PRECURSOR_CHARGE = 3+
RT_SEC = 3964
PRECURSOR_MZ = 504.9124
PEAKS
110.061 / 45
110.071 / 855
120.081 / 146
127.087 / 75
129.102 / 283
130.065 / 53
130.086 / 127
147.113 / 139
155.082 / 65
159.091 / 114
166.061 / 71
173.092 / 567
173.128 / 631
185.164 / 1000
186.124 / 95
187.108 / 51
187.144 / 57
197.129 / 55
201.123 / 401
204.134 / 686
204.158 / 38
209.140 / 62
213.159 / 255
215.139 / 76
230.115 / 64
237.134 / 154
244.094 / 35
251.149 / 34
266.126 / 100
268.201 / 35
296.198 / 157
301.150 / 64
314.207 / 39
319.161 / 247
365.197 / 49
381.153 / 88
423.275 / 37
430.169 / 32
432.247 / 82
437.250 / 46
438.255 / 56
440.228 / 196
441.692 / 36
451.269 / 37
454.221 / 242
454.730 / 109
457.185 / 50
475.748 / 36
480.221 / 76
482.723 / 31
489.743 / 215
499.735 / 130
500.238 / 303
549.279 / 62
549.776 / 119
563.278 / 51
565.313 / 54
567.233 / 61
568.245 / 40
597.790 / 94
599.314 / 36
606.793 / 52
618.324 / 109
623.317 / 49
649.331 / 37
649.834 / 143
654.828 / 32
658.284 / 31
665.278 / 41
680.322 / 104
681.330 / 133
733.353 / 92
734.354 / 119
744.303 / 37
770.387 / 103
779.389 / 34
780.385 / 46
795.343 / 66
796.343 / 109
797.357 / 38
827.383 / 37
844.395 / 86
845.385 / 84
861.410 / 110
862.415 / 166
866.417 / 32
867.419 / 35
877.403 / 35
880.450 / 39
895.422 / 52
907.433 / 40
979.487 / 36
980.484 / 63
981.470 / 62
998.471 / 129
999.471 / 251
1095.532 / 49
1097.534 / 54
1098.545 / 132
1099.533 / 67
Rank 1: SLLHGDFHAFSAGPG (99%)
Mods: none | Molecular formula: C69H97N19O20 | Mass error: -0.2 ppm | Explained intensity: 32% | Cleavages seen: 11 of 14 | Measured neutral mass: 1511.715 Da | Order not shown by the fragments: S1-L2, G5-D6, P14-G15
Peak identities: [(173.092, "y2 +PG"), (230.115, "y3 +G"), (301.150, "y4 +A"), (201.123, "b2 +SL"), (314.207, "b3 +L"), (451.269, "b4 +H"), (623.317, "b6 +GD"), (770.387, "b7 +F"), (907.433, "b8 +H"), (454.221, "b8 2+"), (489.743, "b9 2+ +A"), (563.278, "b10 2+ +F"), (606.793, "b11 2+ +S"), (155.082, "y2-H2O"), (296.198, "b3-H2O"), (597.790, "b11-H2O 2+"), (173.128, "a2"), (457.185, "HGDF internal"), (110.071, "immonium H"), (120.081, "immonium F")]

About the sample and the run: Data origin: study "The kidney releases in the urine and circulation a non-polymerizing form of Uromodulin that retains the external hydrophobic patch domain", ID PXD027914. Species: Homo sapiens. Sample details: material: urine; method: Orbitrap Exploris 480, FAIMS 3 compensation voltages, 180 min gradient. Peptides were produced with trypsin as the protease. Spectra were acquired by HCD fragmentation.